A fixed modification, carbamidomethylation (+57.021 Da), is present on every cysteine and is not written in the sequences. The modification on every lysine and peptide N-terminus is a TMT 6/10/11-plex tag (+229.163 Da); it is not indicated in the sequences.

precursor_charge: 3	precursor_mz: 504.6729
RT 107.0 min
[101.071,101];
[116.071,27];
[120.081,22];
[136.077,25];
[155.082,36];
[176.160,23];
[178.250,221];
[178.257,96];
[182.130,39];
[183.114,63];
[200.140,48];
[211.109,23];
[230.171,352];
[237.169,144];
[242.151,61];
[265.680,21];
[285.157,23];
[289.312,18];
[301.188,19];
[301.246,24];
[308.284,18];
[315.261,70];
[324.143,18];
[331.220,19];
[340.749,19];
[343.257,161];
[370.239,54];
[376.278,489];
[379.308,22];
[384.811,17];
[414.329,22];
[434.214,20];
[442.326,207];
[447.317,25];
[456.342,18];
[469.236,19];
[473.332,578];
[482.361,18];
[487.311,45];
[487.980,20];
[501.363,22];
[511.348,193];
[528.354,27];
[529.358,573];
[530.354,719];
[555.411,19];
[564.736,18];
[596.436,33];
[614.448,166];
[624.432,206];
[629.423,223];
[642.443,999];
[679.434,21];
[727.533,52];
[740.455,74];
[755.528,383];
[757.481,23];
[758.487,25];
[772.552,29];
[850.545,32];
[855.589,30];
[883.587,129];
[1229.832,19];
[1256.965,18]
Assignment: LVSLIQVGPK
Conf.: 0.99
Modified residues: only the fixed ones
Chemical formula: C65[13C]8H128N14[15N]2O17
Monoisotopic mass: 1510.9852 Da
Share of listed intensity explained: 83%
Backbone bonds with an ion: 9 of 9
Source protein: DNA topoisomerase (ATP-hydrolyzing) (Dhaf_2677, B8FW91)
Species: Desulfitobacterium hafniense
Termini: one end was not made by the enzyme
Order not shown by the fragments: none
Assignments: 376.278 y1, 473.332 y2, 237.169 y2++, 530.354 y3, 265.680 y3++, 629.423 y4, 757.481 y5, 343.257 b1, 442.326 b2, 529.358 b3, 642.443 b4, 755.528 b5, 883.587 b6, 740.455 y5-NH3, 511.348 b3-H2O, 624.432 b4-H2O, 315.261 a1, 414.329 a2, 501.363 a3, 614.448 a4, 727.533 a5, 855.589 a6, 155.082 int GP, 242.151 int IQ, 285.157 int QVG, 101.071 immonium Q, 230.171 whole tag

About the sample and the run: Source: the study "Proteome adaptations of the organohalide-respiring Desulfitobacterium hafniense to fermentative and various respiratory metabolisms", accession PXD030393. Organism of origin: Desulfitobacterium hafniense DCB-2. Conditions of this sample: strain: DCB-2; material: cells; extract: OFF-Gel peptide fraction; fraction: 12. The enzyme used for digestion was trypsin. MS2 spectra: HCD, acquired on Orbitrap Fusion Lumos.